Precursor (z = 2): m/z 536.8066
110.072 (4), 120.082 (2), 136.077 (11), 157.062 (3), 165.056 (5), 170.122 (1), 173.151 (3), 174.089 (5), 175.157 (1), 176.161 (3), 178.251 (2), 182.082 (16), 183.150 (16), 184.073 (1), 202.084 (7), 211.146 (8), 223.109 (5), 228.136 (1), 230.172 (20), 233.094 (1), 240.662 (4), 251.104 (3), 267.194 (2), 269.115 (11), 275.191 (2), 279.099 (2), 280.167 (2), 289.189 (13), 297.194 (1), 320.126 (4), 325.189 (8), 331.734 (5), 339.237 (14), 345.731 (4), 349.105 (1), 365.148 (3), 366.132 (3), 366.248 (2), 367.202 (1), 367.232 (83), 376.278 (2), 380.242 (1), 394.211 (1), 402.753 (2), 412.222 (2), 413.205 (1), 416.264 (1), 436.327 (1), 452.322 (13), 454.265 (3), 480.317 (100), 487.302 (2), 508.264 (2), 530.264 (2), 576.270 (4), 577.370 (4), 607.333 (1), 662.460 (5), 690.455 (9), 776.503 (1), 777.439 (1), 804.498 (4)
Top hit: [+229.1629]-HIPLNSY
Match confidence: 99%
PTMs: a TMT 6/10/11-plex tag on the N-terminus | Calculated monoisotopic mass: 1071.5916 Da | Mass error: +6.6 ppm | Share of listed intensity explained: 81% | Bond coverage: 6 of 6 | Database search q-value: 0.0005 | Protein match: RNA polymerase, sigma-24 subunit, ECF subfamily (Dhaf_0402, B8G1U6) | Species: Desulfitobacterium hafniense | Observed mass: 1071.599 Da | Order not shown by the fragments: none
Interpreted peaks: Imm-H at 110.072, Imm-Y at 136.077, internal NS-CO at 174.089, y1 at 182.082, internal IP-CO at 183.150, internal NS-H2O at 184.073, internal NS at 202.084, internal IP at 211.146, internal LN at 228.136, intact tag at 230.172, y2-H2O at 251.104, y2 at 269.115, internal PLN at 325.189, a1 at 339.237, b4²⁺ at 345.731, y3-H2O at 365.148, y3-NH3 at 366.132, b1 at 367.232, b5²⁺ at 402.753, internal PLNS at 412.222, a2 at 452.322, b2 at 480.317, y5-NH3 at 576.270, b3 at 577.370, a4 at 662.460, b4 at 690.455, a5 at 776.503, b5 at 804.498

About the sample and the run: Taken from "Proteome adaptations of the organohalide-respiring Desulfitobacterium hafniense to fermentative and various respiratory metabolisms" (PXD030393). Source species: Desulfitobacterium hafniense DCB-2. Recorded for this sample: strain: DCB-2; material: cells; extract: OFF-Gel peptide fraction; fraction: 09. Digestion of the proteins employed trypsin. The measurements used Orbitrap Fusion Lumos as the mass spectrometer and HCD for fragmentation.